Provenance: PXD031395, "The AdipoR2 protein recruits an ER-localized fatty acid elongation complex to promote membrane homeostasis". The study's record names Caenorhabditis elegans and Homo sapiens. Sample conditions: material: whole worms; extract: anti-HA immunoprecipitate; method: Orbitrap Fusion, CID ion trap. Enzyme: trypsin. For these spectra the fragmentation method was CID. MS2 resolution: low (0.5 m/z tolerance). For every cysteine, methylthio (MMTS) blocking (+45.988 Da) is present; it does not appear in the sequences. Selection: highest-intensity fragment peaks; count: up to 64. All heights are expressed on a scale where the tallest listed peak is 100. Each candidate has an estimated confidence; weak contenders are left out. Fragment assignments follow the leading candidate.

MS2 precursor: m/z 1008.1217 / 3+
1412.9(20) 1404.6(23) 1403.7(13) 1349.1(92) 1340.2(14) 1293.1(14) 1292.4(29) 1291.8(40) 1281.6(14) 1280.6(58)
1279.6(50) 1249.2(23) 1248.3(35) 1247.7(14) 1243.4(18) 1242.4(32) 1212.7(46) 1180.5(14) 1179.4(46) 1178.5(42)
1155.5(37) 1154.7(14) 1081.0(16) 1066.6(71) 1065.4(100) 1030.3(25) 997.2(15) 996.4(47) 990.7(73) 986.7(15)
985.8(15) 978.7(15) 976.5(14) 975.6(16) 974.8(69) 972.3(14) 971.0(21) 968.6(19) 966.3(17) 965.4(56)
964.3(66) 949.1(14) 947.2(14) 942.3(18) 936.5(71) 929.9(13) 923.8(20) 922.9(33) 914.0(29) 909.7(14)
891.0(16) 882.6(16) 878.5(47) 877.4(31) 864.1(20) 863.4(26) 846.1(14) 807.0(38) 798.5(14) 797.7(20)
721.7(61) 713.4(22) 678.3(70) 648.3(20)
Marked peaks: 648.3 [y5], 877.4 [y7 +TQ], 1065.4 [y9 +TS], 1178.5 [y10 +L], 1279.6 [y11 +T], 891.0 [y16++], 1081.0 [y19++ +TYN[Deamidated]], 1212.7 [y21++ +DC], 1248.3 [y22++ +A], 1291.8 [y23++ +S], 1412.9 [y25++ +QN], 942.3 [y25+++], 964.3 [b9], 1242.4 [b11 +YN[Deamidated]], 721.7 [b13++ +LS], 922.9 [b17++], 1403.7 [y25-H2O++], 947.2 [b9-NH3], 807.0 [b15-H2O++], 914.0 [b17-H2O++], 863.4 [b8 or b16-H2O++], 1030.3 [y18++ or b19++], 1066.6 [y9 M+1], 1243.4 [b11 M+1]
Peptide call: TPQNSADCTYN[Deamidated]LSSTLTLTSTQYNSHK (moderate, 75%) or TPQN[Deamidated]SADCTYNLSSTLTLTSTQYNSHK (very weak, 10%)
The fragments leave the site open.
Observed mass: 3021.343 Da